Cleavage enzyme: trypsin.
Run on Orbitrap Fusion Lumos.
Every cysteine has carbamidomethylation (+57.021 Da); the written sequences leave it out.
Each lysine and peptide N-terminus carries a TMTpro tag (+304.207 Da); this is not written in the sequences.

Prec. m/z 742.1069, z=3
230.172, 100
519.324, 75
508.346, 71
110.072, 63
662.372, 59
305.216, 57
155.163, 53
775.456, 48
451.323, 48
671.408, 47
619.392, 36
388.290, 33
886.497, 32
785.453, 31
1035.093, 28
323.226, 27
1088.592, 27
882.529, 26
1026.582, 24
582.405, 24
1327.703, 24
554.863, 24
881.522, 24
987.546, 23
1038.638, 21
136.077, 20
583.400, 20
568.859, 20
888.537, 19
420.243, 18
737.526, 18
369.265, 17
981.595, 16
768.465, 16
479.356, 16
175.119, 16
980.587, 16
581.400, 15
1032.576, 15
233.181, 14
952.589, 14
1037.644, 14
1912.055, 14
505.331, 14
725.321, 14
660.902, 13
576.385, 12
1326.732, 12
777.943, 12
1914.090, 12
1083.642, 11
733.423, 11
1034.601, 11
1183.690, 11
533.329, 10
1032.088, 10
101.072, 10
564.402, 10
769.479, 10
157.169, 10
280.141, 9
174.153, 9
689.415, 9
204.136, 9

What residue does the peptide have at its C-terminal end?
K, lysine.

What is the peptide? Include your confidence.
KWNVTTTNYGK (very high)

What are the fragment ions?
136.077 (imm(Y)); 305.216 (intact tag); 369.265 (b1(2+)); 451.323 (y1); 508.346 (y2); 519.324 (b3(2+)); 568.859 (b4(2+)); 619.392 (b5(2+)); 660.902 (b6-H2O(2+)); 671.408 (y3); 737.526 (b1); 785.453 (y4); 886.497 (y5); 987.546 (y6); 1037.644 (b3); 1088.592 (y7)

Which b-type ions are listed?
b1, b3, b4 and b5.